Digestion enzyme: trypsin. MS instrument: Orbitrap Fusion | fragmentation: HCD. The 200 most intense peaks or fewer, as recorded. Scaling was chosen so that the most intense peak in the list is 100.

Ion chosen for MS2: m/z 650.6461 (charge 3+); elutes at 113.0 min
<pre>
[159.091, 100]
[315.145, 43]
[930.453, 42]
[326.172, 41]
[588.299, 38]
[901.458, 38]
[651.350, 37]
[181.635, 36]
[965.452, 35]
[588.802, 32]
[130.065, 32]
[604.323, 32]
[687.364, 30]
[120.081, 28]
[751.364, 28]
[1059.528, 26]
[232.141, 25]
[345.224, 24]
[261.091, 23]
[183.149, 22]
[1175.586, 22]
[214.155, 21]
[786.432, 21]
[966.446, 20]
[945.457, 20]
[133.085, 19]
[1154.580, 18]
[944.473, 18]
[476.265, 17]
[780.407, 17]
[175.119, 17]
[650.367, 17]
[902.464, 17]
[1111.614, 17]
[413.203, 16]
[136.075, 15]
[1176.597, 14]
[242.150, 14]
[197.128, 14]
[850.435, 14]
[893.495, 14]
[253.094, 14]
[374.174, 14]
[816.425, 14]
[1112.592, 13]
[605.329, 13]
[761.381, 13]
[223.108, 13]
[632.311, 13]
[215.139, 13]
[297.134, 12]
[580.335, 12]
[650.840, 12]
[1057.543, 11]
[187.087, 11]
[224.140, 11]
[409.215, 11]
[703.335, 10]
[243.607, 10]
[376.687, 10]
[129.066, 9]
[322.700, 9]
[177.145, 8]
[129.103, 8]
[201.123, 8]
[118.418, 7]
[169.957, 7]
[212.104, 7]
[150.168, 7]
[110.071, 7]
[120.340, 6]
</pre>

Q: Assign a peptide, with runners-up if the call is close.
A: GAWMELSPLDVM(+15.99)QMLGR
P(correct): 99%

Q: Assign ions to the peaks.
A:
m/z 159.091: immonium W
m/z 315.145: b3
m/z 326.172: PLD internal
m/z 588.299: y10++
m/z 901.458: y8-CH4SO
m/z 965.452: y8
m/z 588.802: y10++ M+1
m/z 604.323: y5
m/z 687.364: y6-CH4SO
m/z 751.364: y6
m/z 232.141: y2
m/z 345.224: y3
m/z 1175.586: y10
m/z 786.432: y7-CH4SO
m/z 476.265: y4
m/z 175.119: y1
m/z 902.464: y8-CH4SO M+1
m/z 413.203: SPLD internal
m/z 1176.597: y10 M+1
m/z 850.435: y7
m/z 374.174: MEL internal
m/z 605.329: y5 M+1
m/z 297.134: b3-H2O
m/z 129.066: b2

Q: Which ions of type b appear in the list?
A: b2 and b3.

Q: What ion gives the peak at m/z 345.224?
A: The peak at m/z 345.224 is y3: the last 3 residues (LGR), charge 1+.